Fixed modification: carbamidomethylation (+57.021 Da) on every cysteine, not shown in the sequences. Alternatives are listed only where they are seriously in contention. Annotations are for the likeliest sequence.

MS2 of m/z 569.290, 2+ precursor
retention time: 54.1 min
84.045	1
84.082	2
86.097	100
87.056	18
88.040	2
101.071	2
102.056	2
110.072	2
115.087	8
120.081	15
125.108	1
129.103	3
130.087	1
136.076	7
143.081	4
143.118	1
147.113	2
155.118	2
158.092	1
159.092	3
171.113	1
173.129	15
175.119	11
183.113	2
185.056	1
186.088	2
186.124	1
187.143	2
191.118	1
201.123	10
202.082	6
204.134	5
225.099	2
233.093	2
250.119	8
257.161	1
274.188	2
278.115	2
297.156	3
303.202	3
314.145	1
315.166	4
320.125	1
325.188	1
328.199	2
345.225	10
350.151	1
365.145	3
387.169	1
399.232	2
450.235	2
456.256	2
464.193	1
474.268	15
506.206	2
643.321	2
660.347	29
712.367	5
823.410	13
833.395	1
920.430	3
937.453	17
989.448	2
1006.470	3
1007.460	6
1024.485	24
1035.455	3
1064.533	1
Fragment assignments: 175.119 -> y1 +R | 274.188 -> y2 +V | 345.225 -> y3 +A | 474.268 -> y4 +E | 660.347 -> y5 +W | 823.410 -> y6 +Y | 937.453 -> y7 +N | 1024.485 -> y8 +S | 201.123 -> b2 +IS | 315.166 -> b3 +N | 158.092 -> y1-NH3 | 257.161 -> y2-NH3 | 328.199 -> y3-NH3 | 456.256 -> y4-H2O | 643.321 -> y5-NH3 | 920.430 -> y7-NH3 | 1006.470 -> y8-H2O | 1007.460 -> y8-NH3 | 183.113 -> b2-H2O | 297.156 -> b3-H2O | 173.129 -> a2 | 143.118 -> internal-AV-CO | 171.113 -> internal-AV | 202.082 -> internal-SN | 250.119 -> internal-NY-CO | 278.115 -> internal-NY | 350.151 -> internal-YW | 365.145 -> internal-SNY | 387.169 -> internal-WEA | 464.193 -> internal-NYW | 84.045 -> immonium E-H2O | 86.097 -> immonium L/I | 87.056 -> immonium N | 102.056 -> immonium E | 136.076 -> immonium Y | 159.092 -> immonium W
Top candidate: ISNYWEAVR (99%)
Modifications: none
Formula: C52H76N14O15
Theoretical neutral mass: 1136.5615 Da
Explained intensity: 79%
Bonds covered: 8 of 8
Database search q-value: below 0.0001
Protein match: Pyruvate carboxylase (Pden_4144, A1B9L4)
Protein's organism: Paracoccus denitrificans
Neutral mass: 1136.565 Da
Order not fixed by the main ion series: none

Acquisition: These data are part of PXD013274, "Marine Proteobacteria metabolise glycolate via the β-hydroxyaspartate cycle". The sample was prepared from Paracoccus denitrificans PD1222. Experimental condition: strain: PD1222; material: cells; time: mid-exponential phase; extract: SDS lysate, tryptic peptides (SP3). The proteins had been digested by trypsin. Acquired on Q Exactive.